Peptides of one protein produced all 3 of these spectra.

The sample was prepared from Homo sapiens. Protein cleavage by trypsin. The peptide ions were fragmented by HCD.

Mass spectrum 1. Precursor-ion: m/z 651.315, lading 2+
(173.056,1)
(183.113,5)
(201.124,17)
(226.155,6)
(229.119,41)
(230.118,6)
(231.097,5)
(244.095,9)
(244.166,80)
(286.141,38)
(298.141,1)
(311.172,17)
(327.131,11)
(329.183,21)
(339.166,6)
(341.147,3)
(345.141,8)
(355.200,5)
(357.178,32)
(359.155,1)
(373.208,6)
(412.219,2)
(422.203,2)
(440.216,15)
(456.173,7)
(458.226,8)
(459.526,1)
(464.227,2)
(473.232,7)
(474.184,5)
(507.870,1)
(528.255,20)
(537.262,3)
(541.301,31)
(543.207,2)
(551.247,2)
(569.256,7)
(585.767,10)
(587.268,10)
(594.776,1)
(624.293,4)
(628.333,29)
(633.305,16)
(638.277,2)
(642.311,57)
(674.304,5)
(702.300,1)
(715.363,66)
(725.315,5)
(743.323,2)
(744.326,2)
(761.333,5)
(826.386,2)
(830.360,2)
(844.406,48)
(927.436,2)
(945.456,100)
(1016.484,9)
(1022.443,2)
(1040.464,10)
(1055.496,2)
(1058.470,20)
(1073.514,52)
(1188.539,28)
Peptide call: IDGATQ(+0.98)SSPAEPK
Reliability: secure
Annotated peaks:
m/z 173.056: internal DG
m/z 201.124: a2
m/z 226.155: y2-H2O
m/z 229.119: b2
m/z 231.097: internal TQ(+0.98)
m/z 244.095: internal DGA
m/z 244.166: y2
m/z 286.141: b3
m/z 298.141: internal PAE
m/z 329.183: a4
m/z 339.166: b4-H2O
m/z 345.141: internal DGAT
m/z 355.200: y3-H2O
m/z 357.178: b4
m/z 359.155: internal GATQ(+0.98)
m/z 373.208: y3
m/z 440.216: b5-H2O
m/z 458.226: b5
m/z 464.227: y9-H2O++
m/z 473.232: y9++
m/z 528.255: y11-H2O++
m/z 537.262: y11++
m/z 541.301: y5
m/z 569.256: b6-H2O
m/z 585.767: y12-H2O++
m/z 587.268: b6
m/z 594.776: y12++
m/z 628.333: y6
m/z 642.311: prec-H2O++
m/z 674.304: b7
m/z 715.363: y7
m/z 743.323: b8-H2O
m/z 761.333: b8
m/z 844.406: y8
m/z 945.456: y9
m/z 1016.484: y10
m/z 1040.464: b11-H2O
m/z 1055.496: y11-H2O
m/z 1058.470: b11
m/z 1073.514: y11
m/z 1188.539: y12

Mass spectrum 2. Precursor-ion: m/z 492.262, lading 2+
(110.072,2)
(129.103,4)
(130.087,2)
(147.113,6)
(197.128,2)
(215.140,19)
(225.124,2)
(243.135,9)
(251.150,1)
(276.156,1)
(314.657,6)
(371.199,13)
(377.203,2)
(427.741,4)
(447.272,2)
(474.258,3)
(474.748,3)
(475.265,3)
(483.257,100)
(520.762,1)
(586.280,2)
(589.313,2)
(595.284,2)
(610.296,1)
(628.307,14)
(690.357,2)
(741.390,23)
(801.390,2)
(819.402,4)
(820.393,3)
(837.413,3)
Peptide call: EILHNTEK
Reliability: secure
Annotated peaks:
m/z 110.072: imm H
m/z 129.103: y1-H2O
m/z 130.087: y1-NH3
m/z 147.113: y1
m/z 215.140: a2
m/z 225.124: b2-H2O
m/z 243.135: b2
m/z 251.150: internal LH
m/z 276.156: y2
m/z 314.657: y5++
m/z 371.199: y6++
m/z 377.203: y3
m/z 427.741: y7++
m/z 475.265: b4-H2O
m/z 483.257: prec-H2O++
m/z 589.313: b5-H2O
m/z 610.296: y5-H2O
m/z 628.307: y5
m/z 690.357: b6-H2O
m/z 741.390: y6
m/z 819.402: b7-H2O
m/z 820.393: b7-NH3
m/z 837.413: b7

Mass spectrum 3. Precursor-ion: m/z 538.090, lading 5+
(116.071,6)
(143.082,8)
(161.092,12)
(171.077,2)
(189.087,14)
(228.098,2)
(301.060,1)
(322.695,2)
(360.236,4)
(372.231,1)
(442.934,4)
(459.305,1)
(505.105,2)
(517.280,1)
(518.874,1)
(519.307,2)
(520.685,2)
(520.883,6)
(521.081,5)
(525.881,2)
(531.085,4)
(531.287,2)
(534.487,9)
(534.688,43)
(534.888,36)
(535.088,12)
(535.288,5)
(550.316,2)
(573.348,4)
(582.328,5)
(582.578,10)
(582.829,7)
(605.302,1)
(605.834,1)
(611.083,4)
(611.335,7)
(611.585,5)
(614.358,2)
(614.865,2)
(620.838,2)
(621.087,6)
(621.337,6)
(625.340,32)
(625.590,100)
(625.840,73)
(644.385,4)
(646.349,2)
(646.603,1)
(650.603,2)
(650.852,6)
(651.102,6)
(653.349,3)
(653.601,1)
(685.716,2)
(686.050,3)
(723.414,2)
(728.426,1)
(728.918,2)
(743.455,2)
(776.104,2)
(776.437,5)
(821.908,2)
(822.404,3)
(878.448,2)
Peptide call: STGDGTLGRASEVEVKNEIVANVGKR
Reliability: secure
Annotated peaks:
m/z 161.092: a2
m/z 171.077: b2-H2O
m/z 189.087: b2
m/z 228.098: b3-H2O
m/z 322.695: y6++
m/z 360.236: y3
m/z 372.231: y7++
m/z 442.934: y12+++
m/z 459.305: y4
m/z 520.685: y25^5
m/z 534.487: prec-H2O^5
m/z 534.688: prec-NH3^5
m/z 534.888: prec-NH3^5 isotope
m/z 535.088: prec-NH3^5 2nd isotope
m/z 535.288: prec-NH3^5 3rd isotope
m/z 550.316: y10++
m/z 573.348: y5
m/z 614.358: y11++
m/z 614.865: y11++ isotope
m/z 644.385: y6
m/z 685.716: y19+++
m/z 686.050: y19+++ isotope
m/z 723.414: y20+++
m/z 728.426: y13++
m/z 743.455: y7
m/z 776.104: y22+++
m/z 776.437: y22+++ isotope

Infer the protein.
Leucine-rich repeat flightless-interacting protein 1 (LRRFIP1, Q32MZ4).

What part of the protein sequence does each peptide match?
STGDGTLGRASEVEVKNEIVANVGKR (290-315), EILHNTEK (316-323), IDGATQSSPAEPK (707-719).

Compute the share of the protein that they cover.
Covered: 47 of 808 residues = 6%.